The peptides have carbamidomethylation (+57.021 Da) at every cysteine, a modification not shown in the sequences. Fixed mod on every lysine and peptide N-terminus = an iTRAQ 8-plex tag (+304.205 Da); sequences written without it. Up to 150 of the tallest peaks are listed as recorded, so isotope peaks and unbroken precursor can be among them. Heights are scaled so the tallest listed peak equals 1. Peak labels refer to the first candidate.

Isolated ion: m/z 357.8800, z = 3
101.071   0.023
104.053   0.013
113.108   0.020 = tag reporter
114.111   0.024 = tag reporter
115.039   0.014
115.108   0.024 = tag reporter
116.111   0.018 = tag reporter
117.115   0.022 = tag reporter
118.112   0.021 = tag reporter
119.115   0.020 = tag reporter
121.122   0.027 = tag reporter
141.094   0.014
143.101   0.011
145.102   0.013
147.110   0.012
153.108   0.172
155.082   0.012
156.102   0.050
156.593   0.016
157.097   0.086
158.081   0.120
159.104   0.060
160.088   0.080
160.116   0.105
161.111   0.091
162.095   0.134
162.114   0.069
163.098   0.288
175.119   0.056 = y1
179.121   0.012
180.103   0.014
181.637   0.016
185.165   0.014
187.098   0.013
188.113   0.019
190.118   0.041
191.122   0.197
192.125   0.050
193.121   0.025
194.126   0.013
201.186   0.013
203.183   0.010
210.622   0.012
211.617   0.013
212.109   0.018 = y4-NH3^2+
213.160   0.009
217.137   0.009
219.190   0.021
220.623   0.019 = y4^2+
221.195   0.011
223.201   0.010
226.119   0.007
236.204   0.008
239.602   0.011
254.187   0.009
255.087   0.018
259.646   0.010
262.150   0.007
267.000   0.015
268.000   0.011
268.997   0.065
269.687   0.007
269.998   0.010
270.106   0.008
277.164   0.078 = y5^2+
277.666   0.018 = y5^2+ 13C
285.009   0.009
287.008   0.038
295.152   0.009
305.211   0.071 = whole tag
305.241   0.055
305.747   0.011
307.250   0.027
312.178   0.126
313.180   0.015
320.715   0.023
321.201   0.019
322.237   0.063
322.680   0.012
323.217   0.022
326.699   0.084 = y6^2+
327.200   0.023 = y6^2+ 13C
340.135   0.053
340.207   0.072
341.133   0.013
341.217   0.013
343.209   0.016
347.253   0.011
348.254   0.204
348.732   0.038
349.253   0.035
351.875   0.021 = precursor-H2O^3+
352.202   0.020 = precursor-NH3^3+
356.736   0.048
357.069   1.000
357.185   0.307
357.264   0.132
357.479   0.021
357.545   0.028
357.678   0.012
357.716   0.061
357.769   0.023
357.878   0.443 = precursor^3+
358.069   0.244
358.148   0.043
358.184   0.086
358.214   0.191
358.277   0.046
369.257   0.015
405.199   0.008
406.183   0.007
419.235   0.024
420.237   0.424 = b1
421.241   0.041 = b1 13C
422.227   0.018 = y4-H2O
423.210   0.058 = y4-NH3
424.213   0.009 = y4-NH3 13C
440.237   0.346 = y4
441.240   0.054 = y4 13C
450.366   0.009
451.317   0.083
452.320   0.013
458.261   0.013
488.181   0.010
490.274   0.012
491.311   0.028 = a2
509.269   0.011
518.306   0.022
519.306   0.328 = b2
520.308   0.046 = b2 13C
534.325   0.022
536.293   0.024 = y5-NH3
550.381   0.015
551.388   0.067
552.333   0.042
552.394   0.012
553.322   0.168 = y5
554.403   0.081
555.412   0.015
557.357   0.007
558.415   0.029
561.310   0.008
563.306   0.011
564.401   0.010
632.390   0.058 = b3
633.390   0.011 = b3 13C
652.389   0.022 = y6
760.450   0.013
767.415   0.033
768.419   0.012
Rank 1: DVIHAGR
Probability: 0.80
Other candidates: another sequence or form [0.20]
Precursor neutral mass: 1070.618 Da

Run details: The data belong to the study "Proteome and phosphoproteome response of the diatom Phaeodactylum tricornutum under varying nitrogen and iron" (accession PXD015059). In terms of species, the sample is from Phaeodactylum tricornutum. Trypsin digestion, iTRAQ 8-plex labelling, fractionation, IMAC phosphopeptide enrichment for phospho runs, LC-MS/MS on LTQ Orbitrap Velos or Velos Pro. Experimental condition: material: cells. Proteins were proteolysed with trypsin. Instrument: LTQ Orbitrap Velos.